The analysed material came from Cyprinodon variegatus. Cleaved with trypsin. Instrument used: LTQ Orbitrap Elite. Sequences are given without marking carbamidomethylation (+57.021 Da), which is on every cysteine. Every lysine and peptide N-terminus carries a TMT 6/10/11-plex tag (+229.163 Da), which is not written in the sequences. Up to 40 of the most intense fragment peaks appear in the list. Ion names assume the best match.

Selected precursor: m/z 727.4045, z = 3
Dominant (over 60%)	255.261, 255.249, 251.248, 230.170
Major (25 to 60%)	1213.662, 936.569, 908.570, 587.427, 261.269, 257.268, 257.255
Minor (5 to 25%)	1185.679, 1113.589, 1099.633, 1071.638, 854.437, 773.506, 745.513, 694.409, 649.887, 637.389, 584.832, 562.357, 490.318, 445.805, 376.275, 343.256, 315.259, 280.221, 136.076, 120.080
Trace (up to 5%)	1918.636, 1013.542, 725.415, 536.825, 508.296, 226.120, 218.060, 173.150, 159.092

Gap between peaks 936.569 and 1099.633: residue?
Spacing 163.064 -> tyrosine (Y), residue mass 163.063.

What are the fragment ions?
imm(F): 120.080
imm(Y): 136.076
imm(W): 159.092
tag ion: 230.170
y1: 376.275
y2: 490.318
b1: 587.427
y3: 637.389
y4: 694.409
a2: 745.513
b2: 773.506
y5: 854.437
a3: 908.570
b3: 936.569
a4: 1071.638
b4: 1099.633

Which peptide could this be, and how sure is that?
KWYYNLCGFNK
Assignment confidence: confident, 99%

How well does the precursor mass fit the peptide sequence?
Computed m/z 727.4025, giving +2.7 ppm error.

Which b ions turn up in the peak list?
b1, b2, b3 and b4.

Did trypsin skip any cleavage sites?
Missed cleavages: 1; C-terminal to K1.